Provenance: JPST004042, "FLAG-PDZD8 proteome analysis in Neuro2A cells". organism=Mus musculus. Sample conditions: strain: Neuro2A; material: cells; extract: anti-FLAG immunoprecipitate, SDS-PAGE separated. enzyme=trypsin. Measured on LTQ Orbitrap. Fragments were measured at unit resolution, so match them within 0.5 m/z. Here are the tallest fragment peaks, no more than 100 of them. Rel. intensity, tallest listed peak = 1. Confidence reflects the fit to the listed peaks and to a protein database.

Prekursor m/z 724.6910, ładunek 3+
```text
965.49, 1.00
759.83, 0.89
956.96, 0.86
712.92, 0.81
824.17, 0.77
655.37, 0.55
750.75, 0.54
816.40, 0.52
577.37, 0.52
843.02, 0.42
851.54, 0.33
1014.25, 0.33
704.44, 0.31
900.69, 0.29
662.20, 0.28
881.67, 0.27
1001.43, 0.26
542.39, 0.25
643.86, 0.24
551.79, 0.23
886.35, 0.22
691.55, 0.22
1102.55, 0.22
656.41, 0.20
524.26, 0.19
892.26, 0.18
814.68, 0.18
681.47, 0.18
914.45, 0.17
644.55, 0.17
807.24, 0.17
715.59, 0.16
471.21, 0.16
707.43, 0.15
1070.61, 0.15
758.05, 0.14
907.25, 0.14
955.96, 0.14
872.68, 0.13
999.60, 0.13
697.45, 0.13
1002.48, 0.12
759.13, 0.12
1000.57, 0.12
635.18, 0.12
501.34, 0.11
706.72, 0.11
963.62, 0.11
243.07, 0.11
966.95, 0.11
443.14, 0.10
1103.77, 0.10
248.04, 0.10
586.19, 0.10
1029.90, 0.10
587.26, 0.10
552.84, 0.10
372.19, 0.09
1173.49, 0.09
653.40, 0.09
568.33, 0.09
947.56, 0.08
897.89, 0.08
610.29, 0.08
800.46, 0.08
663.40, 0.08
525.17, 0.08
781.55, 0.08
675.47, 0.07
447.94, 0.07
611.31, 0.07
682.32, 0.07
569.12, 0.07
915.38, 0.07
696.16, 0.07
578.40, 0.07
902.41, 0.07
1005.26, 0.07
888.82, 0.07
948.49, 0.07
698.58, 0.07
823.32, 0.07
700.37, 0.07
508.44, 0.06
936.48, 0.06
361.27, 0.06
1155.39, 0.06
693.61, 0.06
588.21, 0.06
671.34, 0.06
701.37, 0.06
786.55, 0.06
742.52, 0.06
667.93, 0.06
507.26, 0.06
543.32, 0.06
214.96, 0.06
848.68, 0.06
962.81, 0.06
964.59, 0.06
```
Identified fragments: y(2) = 248.04, y(3) = 361.27, y(4) = 524.26, y(5) = 653.40, y(6) = 800.46, y(7) = 914.45, y(8) = 1001.43, y(8)++ = 501.34, y(9) = 1102.55, y(9)++ = 551.79, y(10) = 1173.49, y(11)++ = 643.86, y(13)++ = 759.83, y(15)++ = 851.54, y(17)++ = 965.49, y(18)++ = 1029.90, b(2) = 243.07, b(3) = 372.19, b(4) = 471.21, b(5) = 542.39, b(6) = 655.37, b(8) = 886.35, b(9) = 999.60, b(10) = 1070.61, y(4)-NH3 = 507.26, b(11)-H2O++ = 577.37, y(4) isotope = 525.17, b(5) isotope = 543.32, b(6) isotope = 656.41, y(7) isotope = 915.38, y(8) isotope = 1002.48
Call: LEEVALGC[Propionamide]LATSNM[Oxidation]EYLTK
Confidence in the match: 75%
Alternatives: none